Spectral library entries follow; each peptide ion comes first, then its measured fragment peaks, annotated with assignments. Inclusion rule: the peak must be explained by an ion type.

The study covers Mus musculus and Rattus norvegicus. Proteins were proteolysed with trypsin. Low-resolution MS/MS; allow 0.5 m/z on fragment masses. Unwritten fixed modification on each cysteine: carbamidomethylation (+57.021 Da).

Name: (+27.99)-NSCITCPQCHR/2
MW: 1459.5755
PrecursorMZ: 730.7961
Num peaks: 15
390.2 5 b(3)
472.2 9 y(3)
479.8 3 y(7)++
485.2 3 b(4)-H2O
503.1 9 b(4)
536.3 4 y(8)++
586.3 11 b(5)-H2O
604.3 11 b(5)
616.5 9 y(9)++
697.4 100 y(5)
698.5 7 y(5) 13C
840.4 4 y(6)-NH3
857.4 54 y(6)
958.5 58 y(7)
1071.6 9 y(8)
Match probability: 0.85